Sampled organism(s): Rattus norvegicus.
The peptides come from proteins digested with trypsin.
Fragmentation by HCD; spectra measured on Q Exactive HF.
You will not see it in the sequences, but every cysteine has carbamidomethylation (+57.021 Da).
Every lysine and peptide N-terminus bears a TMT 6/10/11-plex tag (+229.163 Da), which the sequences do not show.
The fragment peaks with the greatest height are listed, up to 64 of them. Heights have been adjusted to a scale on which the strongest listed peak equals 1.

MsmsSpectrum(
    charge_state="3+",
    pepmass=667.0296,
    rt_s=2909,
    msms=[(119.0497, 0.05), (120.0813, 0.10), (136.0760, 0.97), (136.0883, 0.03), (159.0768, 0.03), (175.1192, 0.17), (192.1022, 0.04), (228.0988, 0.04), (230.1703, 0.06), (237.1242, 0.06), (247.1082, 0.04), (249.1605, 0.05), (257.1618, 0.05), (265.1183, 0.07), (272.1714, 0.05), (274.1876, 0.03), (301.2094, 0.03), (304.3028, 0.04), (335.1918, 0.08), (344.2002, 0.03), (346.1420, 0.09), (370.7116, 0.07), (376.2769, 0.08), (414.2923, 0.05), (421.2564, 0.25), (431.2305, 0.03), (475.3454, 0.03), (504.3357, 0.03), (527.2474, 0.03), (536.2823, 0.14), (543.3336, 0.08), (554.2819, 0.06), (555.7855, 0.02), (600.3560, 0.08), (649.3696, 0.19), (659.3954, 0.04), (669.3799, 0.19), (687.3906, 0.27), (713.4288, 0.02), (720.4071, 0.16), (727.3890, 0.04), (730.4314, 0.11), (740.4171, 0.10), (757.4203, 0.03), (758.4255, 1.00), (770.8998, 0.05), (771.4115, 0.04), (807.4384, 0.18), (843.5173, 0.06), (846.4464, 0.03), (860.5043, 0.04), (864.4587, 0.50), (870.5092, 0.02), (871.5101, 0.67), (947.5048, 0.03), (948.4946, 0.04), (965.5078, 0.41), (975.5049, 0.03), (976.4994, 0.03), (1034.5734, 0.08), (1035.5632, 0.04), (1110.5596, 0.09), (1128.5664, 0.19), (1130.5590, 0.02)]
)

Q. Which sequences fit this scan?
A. {"ALEGSALYTGSALDFVR": "99%"}

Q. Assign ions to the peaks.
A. y1 = 175.1192 | y2 = 274.1876 | y3 = 421.2564 | y4 = 536.2823 | y5 = 649.3696 | y6 = 720.4071 | y7 = 807.4384 | y8 = 864.4587 | y9 = 965.5078 | y10 = 1128.5664 | b1 = 301.2094 | b2 = 414.2923 | b3 = 543.3336 | b4 = 600.3560 | b5 = 687.3906 | b6 = 758.4255 | b7 = 871.5101 | b8 = 1034.5734 | y2-NH3 = 257.1618 | y8-H2O = 846.4464 | y9-H2O = 947.5048 | y10-H2O = 1110.5596 | y10-H2O++ = 555.7855 | b5-H2O = 669.3799 | b6-H2O = 740.4171 | a5 = 659.3954 | a6 = 730.4314 | a7 = 843.5173 | internal SA = 159.0768 | internal YT-CO = 237.1242 | internal YT-H2O = 247.1082 | internal YT = 265.1183 | immonium F = 120.0813 | immonium Y = 136.0760 | cleaved tag = 230.1703

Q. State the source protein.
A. Collagen alpha-3(VI) chain (Col6a3, A0A8I6AHL9), residues 517 to 533; it is shared, with other genes numbering 1.

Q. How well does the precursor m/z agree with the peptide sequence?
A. Error in ppm: +2.2 (calculated m/z 667.0281).

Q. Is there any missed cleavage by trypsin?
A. Zero missed sites.

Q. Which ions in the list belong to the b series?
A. b1, b2, b3, b4, b5, b6, b7 and b8.